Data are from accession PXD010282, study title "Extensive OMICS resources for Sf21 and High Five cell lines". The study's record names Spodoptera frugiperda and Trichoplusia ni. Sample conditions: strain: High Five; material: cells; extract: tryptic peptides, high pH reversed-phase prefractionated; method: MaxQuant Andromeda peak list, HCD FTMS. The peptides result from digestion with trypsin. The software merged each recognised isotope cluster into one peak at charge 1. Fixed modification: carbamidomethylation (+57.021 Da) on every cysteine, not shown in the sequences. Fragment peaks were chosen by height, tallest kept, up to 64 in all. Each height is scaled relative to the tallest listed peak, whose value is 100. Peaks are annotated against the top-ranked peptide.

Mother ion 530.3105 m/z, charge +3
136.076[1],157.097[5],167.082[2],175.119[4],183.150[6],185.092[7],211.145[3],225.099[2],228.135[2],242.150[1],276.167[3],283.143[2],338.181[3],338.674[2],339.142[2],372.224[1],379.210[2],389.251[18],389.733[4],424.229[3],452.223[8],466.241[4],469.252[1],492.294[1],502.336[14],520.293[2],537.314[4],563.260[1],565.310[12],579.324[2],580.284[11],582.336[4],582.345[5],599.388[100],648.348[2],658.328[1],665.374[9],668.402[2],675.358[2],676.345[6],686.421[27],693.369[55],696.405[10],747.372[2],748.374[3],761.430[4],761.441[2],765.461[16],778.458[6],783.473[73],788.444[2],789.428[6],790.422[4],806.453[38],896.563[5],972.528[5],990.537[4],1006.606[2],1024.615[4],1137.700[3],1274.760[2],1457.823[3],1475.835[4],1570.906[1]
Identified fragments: y5 at 599.388, y7 at 783.473, b6 at 693.369, b7 at 806.453, y6 at 686.421, y3 at 389.251, y7-H2O at 765.461, y4 at 502.336, b5 at 565.310, a6 at 665.374, b4 at 452.223, int(PS) at 185.092, b7-NH3 at 789.428, a7 at 778.458, b6-NH3 at 676.345, int(LP-CO) at 183.150, int(PS-CO) at 157.097, y8 at 896.563, b9-H2O at 972.528, y13 at 1475.835, y9 at 1024.615, a5 at 537.314, b9 at 990.537, y1 at 175.119, int(SHLQ) at 466.241, int(LP) at 211.145, a4 at 424.229, y10 at 1137.700, y13-H2O at 1457.823, y2 at 276.167, b6-H2O²⁺ at 338.181, int(NSH) at 339.142, b6-H2O at 675.358, y11 at 1274.760, y9-H2O at 1006.606, b7-H2O at 788.444, int(SH) at 225.099, b6-NH3²⁺ at 338.674, b2 at 228.135, int(PS-H2O) at 167.082, int(HLQ) at 379.210, y3-NH3 at 372.224, int(HLQL) at 492.294, int(LQ) at 242.150
Peptide candidates: {"INSHLQLPSPIITR": 0.99}
Mods: none
Elemental formula: C71H121N21O20
Monoisotopic mass: 1587.9097 Da
Intensity explained: 88%
Cleavages seen: 13 of 13
From protein: Cold shock domain-containing protein CG9705 (LOC113501984, A0A7E5WG70)
Protein's organism: Trichoplusia ni
Measured neutral mass: 1587.910 Da
Residues the ladder does not order: none